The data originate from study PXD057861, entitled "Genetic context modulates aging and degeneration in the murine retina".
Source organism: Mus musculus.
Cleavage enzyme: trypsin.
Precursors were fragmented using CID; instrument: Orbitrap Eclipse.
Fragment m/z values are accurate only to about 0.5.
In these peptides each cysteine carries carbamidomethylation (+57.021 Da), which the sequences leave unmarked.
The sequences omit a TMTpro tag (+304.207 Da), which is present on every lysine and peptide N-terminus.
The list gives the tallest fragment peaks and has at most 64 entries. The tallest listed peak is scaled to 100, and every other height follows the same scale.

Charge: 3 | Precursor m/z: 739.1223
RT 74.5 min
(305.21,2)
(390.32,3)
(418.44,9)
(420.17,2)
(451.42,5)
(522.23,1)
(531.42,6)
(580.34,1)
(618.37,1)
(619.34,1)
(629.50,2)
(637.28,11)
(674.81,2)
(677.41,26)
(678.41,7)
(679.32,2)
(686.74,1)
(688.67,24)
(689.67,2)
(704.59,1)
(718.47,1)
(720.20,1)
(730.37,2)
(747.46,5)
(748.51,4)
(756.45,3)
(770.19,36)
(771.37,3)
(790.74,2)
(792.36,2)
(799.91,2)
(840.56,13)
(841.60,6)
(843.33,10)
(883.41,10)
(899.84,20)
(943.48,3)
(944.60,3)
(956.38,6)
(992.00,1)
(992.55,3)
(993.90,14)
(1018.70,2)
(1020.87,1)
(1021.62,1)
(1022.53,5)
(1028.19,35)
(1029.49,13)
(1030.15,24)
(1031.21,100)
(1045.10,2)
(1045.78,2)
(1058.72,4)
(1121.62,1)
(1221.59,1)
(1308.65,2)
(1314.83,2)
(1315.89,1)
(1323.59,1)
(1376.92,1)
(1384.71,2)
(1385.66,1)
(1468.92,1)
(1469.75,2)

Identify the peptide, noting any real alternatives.
IISEPVKYPEK
Probability correct: 99%
Alternative assignments: none close

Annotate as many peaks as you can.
[(390.32, "a1"), (418.44, "b1"), (451.42, "y1"), (531.42, "b2"), (637.28, "y5++"), (677.41, "y3"), (678.41, "y3 iso1"), (688.67, "b7++"), (747.46, "b4"), (770.19, "b8++"), (840.56, "y4"), (841.60, "y4 iso1"), (843.33, "y9++"), (883.41, "b10++"), (899.84, "y10++"), (943.48, "b6")]

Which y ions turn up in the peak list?
y1, y3, y4, y5, y9 and y10.

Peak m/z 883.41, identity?
The ion observed at m/z 883.41 is b10++. It represents the first 10 residues (IISEPVKYPE), charge 2+.

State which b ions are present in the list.
b1, b2, b4, b6, b7, b8 and b10.

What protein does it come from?
Rhodopsin kinase GRK1 (Grk1, Q9WVL4), residues 408 to 418.